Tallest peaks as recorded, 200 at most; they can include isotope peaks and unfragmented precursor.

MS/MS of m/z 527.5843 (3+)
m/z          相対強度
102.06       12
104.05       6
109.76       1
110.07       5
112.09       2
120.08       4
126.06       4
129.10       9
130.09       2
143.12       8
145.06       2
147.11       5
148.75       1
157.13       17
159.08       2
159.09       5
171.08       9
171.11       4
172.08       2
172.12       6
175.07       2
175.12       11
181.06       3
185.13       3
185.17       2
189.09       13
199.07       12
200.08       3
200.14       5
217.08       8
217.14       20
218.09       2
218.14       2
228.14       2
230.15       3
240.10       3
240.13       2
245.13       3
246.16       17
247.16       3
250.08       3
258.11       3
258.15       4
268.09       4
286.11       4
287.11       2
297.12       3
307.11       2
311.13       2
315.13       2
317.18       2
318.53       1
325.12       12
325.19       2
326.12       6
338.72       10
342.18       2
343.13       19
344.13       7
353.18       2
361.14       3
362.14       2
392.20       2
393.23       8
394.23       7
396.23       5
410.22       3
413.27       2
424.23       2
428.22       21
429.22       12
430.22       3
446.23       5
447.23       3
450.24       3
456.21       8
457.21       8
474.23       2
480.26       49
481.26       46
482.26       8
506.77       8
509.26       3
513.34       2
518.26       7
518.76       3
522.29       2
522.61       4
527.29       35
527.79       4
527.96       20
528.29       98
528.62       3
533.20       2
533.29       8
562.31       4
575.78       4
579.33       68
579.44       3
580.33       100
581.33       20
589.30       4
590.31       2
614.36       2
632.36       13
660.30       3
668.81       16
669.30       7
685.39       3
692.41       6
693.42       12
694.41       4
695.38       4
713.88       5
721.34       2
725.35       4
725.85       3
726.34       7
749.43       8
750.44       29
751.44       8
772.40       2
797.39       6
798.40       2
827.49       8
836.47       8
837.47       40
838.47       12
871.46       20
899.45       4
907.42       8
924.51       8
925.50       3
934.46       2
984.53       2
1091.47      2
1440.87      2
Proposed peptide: MIWDTHAHLDDAR
Probability correct: 0.90
PTMs: none; Molecular formula: C68H101N21O21S; Mass error: +6.9 ppm; Share of listed intensity explained: 11%; Cleavages seen: 9 of 12; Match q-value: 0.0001; Protein match: Tat-linked quality control protein TatD (DEACI_0506, A0A8S0WE54); Location: 1-13
Annotation: a2 (217.14) | y2 (246.16) | y11²⁺ (668.81) | y1 (175.12) | y9²⁺ (518.26) | y11²⁺ 13C (669.30) | y7 (797.39) | imm. M (104.05) | imm. W (159.09) | imm. H (110.07) | y12²⁺ (725.35) | y10²⁺ (575.78) | y5 (589.30) | y12²⁺ 13C (725.85) | y2 13C (247.16) | y11-NH3²⁺ (660.30) | b2 (245.13) | y7 13C (798.40) | y5 13C (590.31) | a2 13C (218.14) | y8 (934.46) | imm. R-NH3 (112.09)
Further peaks fit a co-eluting peptide: ESSGIVSFAR (2+), giving b2 (217.08) | b4 (361.14) | y3 (393.23) | b5 (474.23) | y4 (480.26) | y5 (579.33) | y6 (692.41) | y7 (749.43) | y8 (836.47)

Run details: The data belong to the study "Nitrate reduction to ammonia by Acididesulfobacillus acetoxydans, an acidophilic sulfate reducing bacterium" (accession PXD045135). The sample material stems from Acididesulfobacillus acetoxydans. Conditions of this sample: strain: DSM 29876; material: cells; medium: anoxic basal medium with glycerol and yeast extract; time: mid-exponential phase; treatment: sulfate as electron acceptor (20 mM sulfate). Proteolysis: trypsin. Instrument: Orbitrap Exploris 480, HCD.